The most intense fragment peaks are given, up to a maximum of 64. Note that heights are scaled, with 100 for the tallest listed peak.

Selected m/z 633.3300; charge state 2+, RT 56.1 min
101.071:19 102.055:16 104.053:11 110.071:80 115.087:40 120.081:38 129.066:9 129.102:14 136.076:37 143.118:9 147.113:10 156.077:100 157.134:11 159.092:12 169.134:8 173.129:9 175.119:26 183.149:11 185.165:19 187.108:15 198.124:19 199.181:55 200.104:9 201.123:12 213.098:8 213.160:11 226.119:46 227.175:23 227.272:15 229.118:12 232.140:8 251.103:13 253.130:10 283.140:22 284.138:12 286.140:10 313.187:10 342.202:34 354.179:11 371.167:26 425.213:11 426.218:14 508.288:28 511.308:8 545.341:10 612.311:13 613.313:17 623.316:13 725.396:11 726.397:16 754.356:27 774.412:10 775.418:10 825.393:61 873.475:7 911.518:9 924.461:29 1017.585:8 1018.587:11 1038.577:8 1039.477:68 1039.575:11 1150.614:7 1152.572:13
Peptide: LLDVAMDLYGR - 0.99
Error: -2.5 ppm; Intensity explained: 29%; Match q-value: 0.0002; Neutral mass: 1264.645 Da; Termini: one end was not made by the enzyme
Peak identities:
| m/z | ion |
|---|---|
| 104.053 | imm. M |
| 136.076 | imm. Y |
| 175.119 | y1 |
| 199.181 | a2 |
| 227.175 | b2 |
| 232.140 | y2 |
| 286.140 | internal-DVA |
| 342.202 | b3 |
| 508.288 | y4 |
| 623.316 | y5 |
| 754.356 | y6 |
| 825.393 | y7 |
| 924.461 | y8 |
| 1152.572 | y10 |

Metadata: Digestion protease: trypsin. Fragmentation method: HCD.